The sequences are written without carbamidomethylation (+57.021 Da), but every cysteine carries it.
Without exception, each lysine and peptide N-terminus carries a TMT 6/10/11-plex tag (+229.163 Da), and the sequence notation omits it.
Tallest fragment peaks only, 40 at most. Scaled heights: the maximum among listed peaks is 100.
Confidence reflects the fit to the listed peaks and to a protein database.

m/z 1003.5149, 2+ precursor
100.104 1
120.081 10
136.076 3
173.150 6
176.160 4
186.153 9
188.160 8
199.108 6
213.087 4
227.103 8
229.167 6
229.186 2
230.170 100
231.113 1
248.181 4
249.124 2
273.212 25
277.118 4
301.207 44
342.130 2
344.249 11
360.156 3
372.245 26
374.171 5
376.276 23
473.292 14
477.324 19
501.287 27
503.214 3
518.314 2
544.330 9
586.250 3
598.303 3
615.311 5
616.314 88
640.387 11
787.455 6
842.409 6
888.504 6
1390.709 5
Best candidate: AAEDPEFETFYTK
Reliability: 99%
Elemental formula: C87[13C]8H138N16[15N]2O29; Intensity explained: 88%; Cleavages seen: 10 of 12; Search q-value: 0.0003; From protein: Photosystem II D2 protein (psbD, Q4G395); Protein positions: 304-316; Species: Emiliania huxleyi; Residues whose order the peaks leave open: P5-E6, F7-E8
Fragment ions:
376.28 y1 +K
477.32 y2 +T
640.39 y3 +Y
787.46 y4 +F
888.50 y5 +T
1390.71 y9
301.21 b1 +A
372.25 b2 +A
501.29 b3 +E
616.31 b4 +D
842.41 b6 +PE
598.30 b4-18
273.21 a1
344.25 a2
473.29 a3
199.11 PE-28 internal
213.09 DP internal
227.10 PE internal
231.11 TF-18 internal
249.12 TF internal
277.12 EF internal
342.13 EDP internal
374.17 PEF internal
503.21 PEFE internal
120.08 imm(F)
136.08 imm(Y)
230.17 whole tag

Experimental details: Source species: Emiliania huxleyi. Peptides were generated by digestion with trypsin. Peptides were fragmented with HCD and the spectra were recorded on Q Exactive HF.